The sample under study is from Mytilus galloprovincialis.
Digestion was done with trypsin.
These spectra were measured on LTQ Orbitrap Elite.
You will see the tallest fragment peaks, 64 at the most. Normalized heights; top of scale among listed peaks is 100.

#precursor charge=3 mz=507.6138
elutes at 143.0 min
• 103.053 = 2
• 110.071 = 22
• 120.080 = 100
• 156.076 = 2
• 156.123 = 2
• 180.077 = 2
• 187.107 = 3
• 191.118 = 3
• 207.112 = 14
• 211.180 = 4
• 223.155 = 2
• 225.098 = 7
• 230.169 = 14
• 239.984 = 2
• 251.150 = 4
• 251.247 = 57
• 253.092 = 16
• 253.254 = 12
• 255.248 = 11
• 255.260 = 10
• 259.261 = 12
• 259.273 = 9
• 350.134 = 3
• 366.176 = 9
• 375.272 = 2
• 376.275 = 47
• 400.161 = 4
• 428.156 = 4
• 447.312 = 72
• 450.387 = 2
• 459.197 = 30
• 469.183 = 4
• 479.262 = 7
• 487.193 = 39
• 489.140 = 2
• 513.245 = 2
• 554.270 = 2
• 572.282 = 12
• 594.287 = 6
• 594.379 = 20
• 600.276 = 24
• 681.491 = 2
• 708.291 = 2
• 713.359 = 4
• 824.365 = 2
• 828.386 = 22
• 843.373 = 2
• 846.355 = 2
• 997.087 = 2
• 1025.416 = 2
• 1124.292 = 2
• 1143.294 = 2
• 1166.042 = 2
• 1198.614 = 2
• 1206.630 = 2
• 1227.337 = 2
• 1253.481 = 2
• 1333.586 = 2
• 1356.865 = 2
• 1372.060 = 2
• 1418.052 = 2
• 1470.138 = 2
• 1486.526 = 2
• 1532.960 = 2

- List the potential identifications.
  SFDHLIDVFAK(+229.16), 99%

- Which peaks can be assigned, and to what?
  120.080: imm. F
447.312: y2
376.275: y1
487.193: b4
459.197: a4
600.276: b5
828.386: b7
110.071: imm. H
594.379: y3
253.092: int DH
230.169: intact tag
207.112: a2
572.282: a5
366.176: int DHL
225.098: int DH-CO
479.262: int DHLI
713.359: b6
251.150: int HL
400.161: int FDH
469.183: b4-H2O
350.134: b3
223.155: int HL-CO
513.245: int FDHL

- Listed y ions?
  y1, y2 and y3.